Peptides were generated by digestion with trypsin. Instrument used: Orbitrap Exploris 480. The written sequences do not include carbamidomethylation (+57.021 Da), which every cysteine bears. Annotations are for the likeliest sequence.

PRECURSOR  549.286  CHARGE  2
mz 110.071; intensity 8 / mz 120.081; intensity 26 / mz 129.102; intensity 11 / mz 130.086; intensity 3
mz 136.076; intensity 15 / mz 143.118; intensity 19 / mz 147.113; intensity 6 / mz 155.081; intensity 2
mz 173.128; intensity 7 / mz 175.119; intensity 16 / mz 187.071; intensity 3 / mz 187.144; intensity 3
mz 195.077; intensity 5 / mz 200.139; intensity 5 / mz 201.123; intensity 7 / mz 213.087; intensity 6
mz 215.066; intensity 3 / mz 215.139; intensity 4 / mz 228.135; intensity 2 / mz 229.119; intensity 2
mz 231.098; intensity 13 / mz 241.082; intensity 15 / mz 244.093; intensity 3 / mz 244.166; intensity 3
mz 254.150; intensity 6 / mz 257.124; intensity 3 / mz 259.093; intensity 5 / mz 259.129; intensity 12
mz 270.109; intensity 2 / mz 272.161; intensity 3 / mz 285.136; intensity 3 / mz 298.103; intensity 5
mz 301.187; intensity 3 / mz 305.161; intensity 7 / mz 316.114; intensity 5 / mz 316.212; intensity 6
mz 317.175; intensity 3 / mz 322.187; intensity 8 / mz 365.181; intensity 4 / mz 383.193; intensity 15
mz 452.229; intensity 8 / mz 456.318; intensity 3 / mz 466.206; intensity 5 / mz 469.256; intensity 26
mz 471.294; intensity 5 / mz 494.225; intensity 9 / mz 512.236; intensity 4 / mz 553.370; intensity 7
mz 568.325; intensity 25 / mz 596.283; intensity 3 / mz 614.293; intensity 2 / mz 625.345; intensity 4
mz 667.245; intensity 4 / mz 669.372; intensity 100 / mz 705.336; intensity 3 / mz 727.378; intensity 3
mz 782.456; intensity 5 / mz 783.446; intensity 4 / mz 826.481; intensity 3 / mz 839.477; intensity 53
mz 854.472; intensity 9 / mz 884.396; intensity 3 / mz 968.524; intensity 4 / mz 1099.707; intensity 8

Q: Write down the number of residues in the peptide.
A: The peptide is 9 residues long.

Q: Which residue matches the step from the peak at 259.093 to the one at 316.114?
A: Here the gap is 57.021, a match for glycine (G) with its residue mass of 57.021.

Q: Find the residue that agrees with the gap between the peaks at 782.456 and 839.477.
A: The gap equals 57.021 and corresponds to glycine (G), which has a residue mass of 57.021.

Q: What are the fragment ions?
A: 175.119 (y1 +R) | 322.187 (y2 +F) | 469.256 (y3 +F) | 568.325 (y4 +V) | 669.372 (y5 +T) | 782.456 (y6 +I) | 839.477 (y7 +G) | 968.524 (y8 +E) | 259.093 (b2 +EE) | 316.114 (b3 +G) | 305.161 (y2-NH3) | 452.229 (y3-NH3) | 241.082 (b2-H2O) | 298.103 (b3-H2O) | 512.236 (b5-H2O) | 231.098 (a2) | 173.128 (int. TV-CO) | 187.071 (int. EG) | 187.144 (int. IT-CO) | 201.123 (int. TV) | 215.139 (int. IT) | 254.150 (int. GIT-H2O) | 272.161 (int. GIT) | 120.081 (imm. F)

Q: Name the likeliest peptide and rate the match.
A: EEGITVFFR
Probability correct: 0.99

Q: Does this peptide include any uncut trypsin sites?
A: Count: 0.

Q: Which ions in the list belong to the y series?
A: y1, y2, y3, y4, y5, y6, y7 and y8.

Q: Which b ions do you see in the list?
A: b2 and b3.

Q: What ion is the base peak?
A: That peak, m/z 669.372, is y5: the last 5 residues (TVFFR), charge 1+.